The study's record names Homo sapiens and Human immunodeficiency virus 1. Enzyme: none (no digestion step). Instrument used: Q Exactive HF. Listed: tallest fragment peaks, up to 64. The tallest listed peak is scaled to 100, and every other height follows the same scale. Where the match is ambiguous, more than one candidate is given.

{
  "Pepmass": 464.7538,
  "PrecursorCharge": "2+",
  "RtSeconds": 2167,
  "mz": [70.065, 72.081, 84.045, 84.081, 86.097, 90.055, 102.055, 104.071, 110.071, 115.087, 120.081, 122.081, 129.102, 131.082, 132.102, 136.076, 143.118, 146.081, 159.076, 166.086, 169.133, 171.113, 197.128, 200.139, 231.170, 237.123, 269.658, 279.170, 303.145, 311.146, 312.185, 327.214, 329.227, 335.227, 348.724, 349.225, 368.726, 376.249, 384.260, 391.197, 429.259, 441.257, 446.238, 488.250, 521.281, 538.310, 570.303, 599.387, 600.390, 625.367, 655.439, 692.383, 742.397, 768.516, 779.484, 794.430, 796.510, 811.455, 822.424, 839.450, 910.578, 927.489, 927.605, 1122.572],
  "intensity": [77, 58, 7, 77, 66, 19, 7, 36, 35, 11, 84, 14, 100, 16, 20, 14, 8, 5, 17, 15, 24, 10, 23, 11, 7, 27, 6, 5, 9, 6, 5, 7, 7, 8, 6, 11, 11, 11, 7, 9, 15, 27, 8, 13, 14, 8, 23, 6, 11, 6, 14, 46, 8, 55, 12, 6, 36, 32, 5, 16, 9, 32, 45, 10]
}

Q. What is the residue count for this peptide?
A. A total of 9 residues.

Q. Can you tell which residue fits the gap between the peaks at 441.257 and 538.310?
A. The step is 97.053; proline (P) has residue mass 97.053 and matches it.

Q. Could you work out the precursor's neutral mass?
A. 927.493 Da [(m/z − 1.00728) × 2].

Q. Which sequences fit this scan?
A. VARNPPGFA
Posterior probability: 0.99

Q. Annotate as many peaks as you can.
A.
- y_1 +A, 90.055
- y_2 +F, 237.123
- y_4 +PG, 391.197
- y_5 +P, 488.250
- b_2 +VA, 171.113
- b_3 +R, 327.214
- b_4 +N, 441.257
- b_5 +P, 538.310
- b_5^2, 269.658
- b_7 +PG, 692.383
- b_8 +F, 839.450
- b_5-NH3, 521.281
- b_8-NH3, 822.424
- a_2, 143.118
- a_8, 811.455
- P immonium, 70.065
- V immonium, 72.081
- F immonium, 120.081

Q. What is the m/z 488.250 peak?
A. Peak at m/z 488.250, assigned y_5: the last 5 residues (PPGFA), charge 1+.

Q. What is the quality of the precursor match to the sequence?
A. Since the calculated m/z is 464.7536, the error works out to +0.4 ppm.